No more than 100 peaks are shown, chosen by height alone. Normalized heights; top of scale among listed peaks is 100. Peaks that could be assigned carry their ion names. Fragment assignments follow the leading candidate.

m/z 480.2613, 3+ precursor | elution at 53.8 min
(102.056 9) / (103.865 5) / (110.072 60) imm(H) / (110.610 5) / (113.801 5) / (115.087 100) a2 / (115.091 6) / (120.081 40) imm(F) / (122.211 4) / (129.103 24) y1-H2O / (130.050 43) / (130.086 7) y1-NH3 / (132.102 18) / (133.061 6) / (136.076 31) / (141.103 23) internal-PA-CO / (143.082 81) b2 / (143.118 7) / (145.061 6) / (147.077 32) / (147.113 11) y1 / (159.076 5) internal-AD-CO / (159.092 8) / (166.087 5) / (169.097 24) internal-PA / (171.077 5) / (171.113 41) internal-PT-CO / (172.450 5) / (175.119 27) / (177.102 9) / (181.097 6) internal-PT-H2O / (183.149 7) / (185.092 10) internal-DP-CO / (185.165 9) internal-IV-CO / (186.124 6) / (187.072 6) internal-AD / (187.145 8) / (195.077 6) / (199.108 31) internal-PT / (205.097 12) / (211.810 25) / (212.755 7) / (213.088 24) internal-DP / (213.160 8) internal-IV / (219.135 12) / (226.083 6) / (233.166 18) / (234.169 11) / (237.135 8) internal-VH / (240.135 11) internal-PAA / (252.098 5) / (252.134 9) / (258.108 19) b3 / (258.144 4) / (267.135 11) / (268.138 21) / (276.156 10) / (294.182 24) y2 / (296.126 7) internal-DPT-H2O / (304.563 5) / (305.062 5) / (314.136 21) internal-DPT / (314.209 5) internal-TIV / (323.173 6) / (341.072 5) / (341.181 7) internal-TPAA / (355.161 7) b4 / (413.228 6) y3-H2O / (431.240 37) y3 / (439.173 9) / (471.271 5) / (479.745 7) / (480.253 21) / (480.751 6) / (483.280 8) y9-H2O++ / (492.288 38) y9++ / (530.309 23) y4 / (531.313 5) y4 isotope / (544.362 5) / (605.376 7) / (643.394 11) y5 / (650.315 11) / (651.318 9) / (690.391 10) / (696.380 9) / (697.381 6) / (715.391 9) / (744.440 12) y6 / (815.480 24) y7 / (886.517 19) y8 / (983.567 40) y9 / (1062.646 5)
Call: AADPTPAATIVHFK - 0.99
PTMs: none | Calculated mass: 1437.7616 Da | Error: +0.3 ppm | Intensity explained: 60% | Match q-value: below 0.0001 | Protein match: Tensin-1 (TNS1, Q9HBL0) | Peptide ends: one end was not made by the enzyme

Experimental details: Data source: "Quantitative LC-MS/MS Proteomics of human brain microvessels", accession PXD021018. Sample species: Homo sapiens. Recorded for this sample: material: brain microvessels; extract: tryptic peptides (FASP). Proteins were subjected to digestion with trypsin. The fragmentation method was HCD, and the measurements were made on Q Exactive HF.